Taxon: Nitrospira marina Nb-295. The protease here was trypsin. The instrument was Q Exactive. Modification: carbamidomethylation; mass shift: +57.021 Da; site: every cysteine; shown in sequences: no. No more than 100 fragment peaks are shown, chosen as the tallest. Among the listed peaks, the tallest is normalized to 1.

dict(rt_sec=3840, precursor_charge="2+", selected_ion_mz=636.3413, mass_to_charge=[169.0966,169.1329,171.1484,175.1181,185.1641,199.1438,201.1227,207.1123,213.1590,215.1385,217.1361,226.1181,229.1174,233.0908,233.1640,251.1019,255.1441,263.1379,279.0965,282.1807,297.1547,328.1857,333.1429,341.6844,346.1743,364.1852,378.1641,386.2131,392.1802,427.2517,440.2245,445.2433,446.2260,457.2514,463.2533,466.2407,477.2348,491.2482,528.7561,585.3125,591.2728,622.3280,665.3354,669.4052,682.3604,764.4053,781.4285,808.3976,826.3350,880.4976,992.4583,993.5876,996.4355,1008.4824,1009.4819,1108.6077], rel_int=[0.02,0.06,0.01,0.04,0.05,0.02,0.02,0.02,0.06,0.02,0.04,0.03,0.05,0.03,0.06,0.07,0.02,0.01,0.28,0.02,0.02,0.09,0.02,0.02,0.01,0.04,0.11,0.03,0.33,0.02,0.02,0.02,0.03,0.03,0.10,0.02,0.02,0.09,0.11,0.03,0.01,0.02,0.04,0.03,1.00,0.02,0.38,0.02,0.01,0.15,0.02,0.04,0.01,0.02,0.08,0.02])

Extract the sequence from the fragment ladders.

Precursor (2+) at m/z 636.3413: neutral mass 1270.668 Da.

y series, C-terminal end first, starting from the mass of water plus a proton (19.018):
y1 175.1181: +156.1003 = R
y 386.2131: +211.0950 = a gap that may be N + P (this step gives no order)
y 457.2514: +71.0383 = A
y 585.3125: +128.0611 = Q
y 682.3604: +97.0479 = P
y 781.4285: +99.0681 = V
y 880.4976: +99.0691 = V
y 993.5876: +113.0900 = L/I
y 1108.6077: +115.0201 = D
MH+ minus the last y ion: 163.07 = Y

b series read N-terminus first; origin at a proton (1.007):
b2 279.0965: +278.0892 = a gap that may be D + Y, or F + M, or M + M(+15.99) (this step gives no order)
b3 392.1802: +113.0837 = L/I
b4 491.2482: +99.0680 = V

Sequence with mass gaps: YDLVVPQA<211.0950>R. L stands for leucine or isoleucine, which have the same mass.

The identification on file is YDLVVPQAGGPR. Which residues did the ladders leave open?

211.0950 = GGP (calculated 211.096)
The peptide's calculated mass is 1270.667 Da.

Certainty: very high, 99%
Peak annotations: y1 at 175.1181, y4 at 386.2131, y5 at 457.2514, y6 at 585.3125, y7 at 682.3604, y7^2 at 341.6844, y8 at 781.4285, y9 at 880.4976, y10 at 993.5876, y11 at 1108.6077, b2 at 279.0965, b3 at 392.1802, b4 at 491.2482, y2-NH3 at 255.1441, y5-NH3 at 440.2245, y7-NH3 at 665.3354, y8-NH3 at 764.4053, a2 at 251.1019, a3 at 364.1852, a4 at 463.2533, int VV-CO at 171.1484, int LV-CO at 185.1641, int VV at 199.1438, int DL-CO at 201.1227, int LV at 213.1590, int PQ at 226.1181, int DL at 229.1174, int PQA at 297.1547, int DLV at 328.1857, int DLVV at 427.2517